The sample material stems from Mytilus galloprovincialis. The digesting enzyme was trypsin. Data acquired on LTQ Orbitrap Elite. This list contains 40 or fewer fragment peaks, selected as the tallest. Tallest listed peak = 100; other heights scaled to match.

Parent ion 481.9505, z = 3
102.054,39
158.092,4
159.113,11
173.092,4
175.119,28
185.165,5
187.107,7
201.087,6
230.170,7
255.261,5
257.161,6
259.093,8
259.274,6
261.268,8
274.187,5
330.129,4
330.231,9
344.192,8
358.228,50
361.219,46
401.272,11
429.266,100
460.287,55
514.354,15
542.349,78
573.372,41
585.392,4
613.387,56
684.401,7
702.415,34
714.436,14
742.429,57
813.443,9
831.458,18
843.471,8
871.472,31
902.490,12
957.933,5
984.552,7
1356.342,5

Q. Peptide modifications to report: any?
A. Yes. To be listed: a TMT 6/10/11-plex tag on the N-terminus.

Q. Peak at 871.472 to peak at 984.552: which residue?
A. A residue mass of 113.084, that of leucine or isoleucine (L/I), matches the observed gap of 113.080.

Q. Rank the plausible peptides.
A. [+229.1629]-QALAEELVSVR
Estimated confidence: very strong

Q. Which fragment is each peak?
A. E immonium at 102.05; y1-NH3 at 158.09; VS-CO internal at 159.11; AE-CO internal at 173.09; y1 at 175.12; VS internal at 187.11; AE internal at 201.09; whole tag at 230.17; y2-NH3 at 257.16; EE internal at 259.09; y2 at 274.19; AEE internal at 330.13; a1 at 330.23; y3-NH3 at 344.19; b1 at 358.23; y3 at 361.22; a2 at 401.27; b2 at 429.27; y4 at 460.29; a3 at 514.35; b3 at 542.35; y5 at 573.37; a4 at 585.39; b4 at 613.39; y6-H2O at 684.40; y6 at 702.42; a5 at 714.44; b5 at 742.43; y7-H2O at 813.44; y7 at 831.46; b6 at 871.47; y8 at 902.49; b7 at 984.55

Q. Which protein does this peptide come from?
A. Rootletin (MGAL_10B030738, A0A8B6DTX0), residues 883 to 893.